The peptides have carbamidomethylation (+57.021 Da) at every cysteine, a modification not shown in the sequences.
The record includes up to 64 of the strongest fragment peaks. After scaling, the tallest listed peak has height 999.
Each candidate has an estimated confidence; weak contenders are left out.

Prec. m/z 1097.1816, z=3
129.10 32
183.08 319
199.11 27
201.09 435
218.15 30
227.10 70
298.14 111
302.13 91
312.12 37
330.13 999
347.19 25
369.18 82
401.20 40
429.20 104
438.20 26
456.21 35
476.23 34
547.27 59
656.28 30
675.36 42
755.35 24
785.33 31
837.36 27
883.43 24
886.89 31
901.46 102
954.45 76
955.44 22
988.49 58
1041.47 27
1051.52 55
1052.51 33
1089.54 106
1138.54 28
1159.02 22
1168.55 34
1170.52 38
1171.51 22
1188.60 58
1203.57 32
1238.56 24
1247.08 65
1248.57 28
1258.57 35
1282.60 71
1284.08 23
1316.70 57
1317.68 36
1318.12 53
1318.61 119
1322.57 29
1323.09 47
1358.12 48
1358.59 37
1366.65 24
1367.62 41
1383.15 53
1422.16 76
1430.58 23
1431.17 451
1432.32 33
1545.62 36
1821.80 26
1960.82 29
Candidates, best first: {"[Acetyl]-SAEVPEAASAEEQKEMEDKVTSPEKAEEAK": "almost certain"}
Elemental formula: C136H221N35O57S | Theoretical neutral mass: 3288.5191 Da | Mass error: +1.2 ppm | Matched intensity: 78% | Bonds covered: 18 of 29 | Protein: cAMP-regulated phosphoprotein 19 (ARPP19, P56211) | Neutral mass: 3288.523 Da
Fragment matches: y1-18 (129.10); b2-18 (183.08); internal-PE-28 (199.11); b2 (201.09); y2 (218.15); internal-PE (227.10); internal-PEA (298.14); a3 (302.13); b3-18 (312.12); b3 (330.13); y3 (347.19); internal-PEAA (369.18); a4 (401.20); b4 (429.20); internal-PEAAS (456.21); y4 (476.23); y5 (547.27); y6 (675.36); y8 (901.46); b10 (955.44); y9 (988.49); y10 (1089.54); y11 (1188.60); y21^2+ (1203.57); y22-17^2+ (1238.56); y22^2+ (1247.08); y23^2+ (1282.60); y12 (1316.70); y24^2+ (1318.12); y24^2+ isotope (1318.61); y26-18^2+ (1422.16); y26^2+ (1431.17)

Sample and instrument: The sample was obtained from Homo sapiens. Recorded for this sample: clinical group: histologically normal; time: adult; material: spinal cord; extract: basic reversed-phase peptide fractionation; method: basic reversed-phase fractionation, LTQ Orbitrap Elite; fraction: 12. Cleavage enzyme: trypsin. Fragmentation technique: HCD.